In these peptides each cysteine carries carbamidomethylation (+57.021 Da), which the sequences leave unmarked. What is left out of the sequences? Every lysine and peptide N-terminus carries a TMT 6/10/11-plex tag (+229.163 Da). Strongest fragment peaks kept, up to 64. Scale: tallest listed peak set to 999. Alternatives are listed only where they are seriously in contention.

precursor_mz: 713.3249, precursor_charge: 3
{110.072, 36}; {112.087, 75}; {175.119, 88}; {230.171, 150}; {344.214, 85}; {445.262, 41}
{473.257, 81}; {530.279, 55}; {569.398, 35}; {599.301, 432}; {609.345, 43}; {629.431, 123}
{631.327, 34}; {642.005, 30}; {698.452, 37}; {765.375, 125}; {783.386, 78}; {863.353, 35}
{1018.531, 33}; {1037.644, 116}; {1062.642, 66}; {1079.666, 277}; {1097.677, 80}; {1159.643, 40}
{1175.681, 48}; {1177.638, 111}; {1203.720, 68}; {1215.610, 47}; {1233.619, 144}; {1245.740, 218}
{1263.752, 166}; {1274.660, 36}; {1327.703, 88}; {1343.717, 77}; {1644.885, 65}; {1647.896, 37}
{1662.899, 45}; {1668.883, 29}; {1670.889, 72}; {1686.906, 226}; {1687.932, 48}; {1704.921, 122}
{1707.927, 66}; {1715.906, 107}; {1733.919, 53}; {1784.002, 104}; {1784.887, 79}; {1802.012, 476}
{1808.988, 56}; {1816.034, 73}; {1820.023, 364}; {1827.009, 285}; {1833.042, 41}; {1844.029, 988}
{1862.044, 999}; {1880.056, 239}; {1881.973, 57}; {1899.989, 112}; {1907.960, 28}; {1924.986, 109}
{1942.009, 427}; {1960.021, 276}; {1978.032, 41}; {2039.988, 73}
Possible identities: {"NEGS(ph)PS(ph)PRQS(ph)PKR": 0.99}
Modifications: phosphorylation on S4, phosphorylation on S6 and phosphorylation on S10
Calculated monoisotopic mass: 2136.9525 Da
Precursor error: +0.2 ppm
Bond coverage: 6 of 12
From protein: Zinc finger CCCH domain-containing protein 13 (ZC3H13, Q5T200)
Measured neutral mass: 2136.953 Da
Stretches of unproven order: S4-S6, P7-S10, P11-K12
Fragment assignments:
mz,ion
175.119,y1
629.431,y3
1177.638,y7
344.214,b1
473.257,b2
530.279,b3
698.452,y4-H3PO4
1079.666,y7-H3PO4
1159.643,y7-H2O
1343.717,y9-H3PO4
599.301,b4-H3PO4
863.353,b6-H3PO4
445.262,a2
112.087,imm R-NH3
230.171,intact tag

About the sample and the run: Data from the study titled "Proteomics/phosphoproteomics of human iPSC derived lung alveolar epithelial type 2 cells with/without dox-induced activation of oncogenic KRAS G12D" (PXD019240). Species: Homo sapiens. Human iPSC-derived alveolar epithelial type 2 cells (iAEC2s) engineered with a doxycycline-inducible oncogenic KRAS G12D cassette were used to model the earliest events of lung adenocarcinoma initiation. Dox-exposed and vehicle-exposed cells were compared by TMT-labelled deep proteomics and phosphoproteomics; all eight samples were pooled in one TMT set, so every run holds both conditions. Conditions of this sample: strain: iPSC line with NKX2-1 GFP and SFTPC tdTomato reporters; material: iPSC-derived alveolar epithelial type 2 cells; genotype: doxycycline-inducible KRAS G12D in AAVS1; extract: phosphopeptide enrichment; tmt mix: doxycycline vs vehicle. Digestion protease: trypsin. Which instrument? Q Exactive HF-X. The software merged each recognised isotope cluster into one peak at charge 1.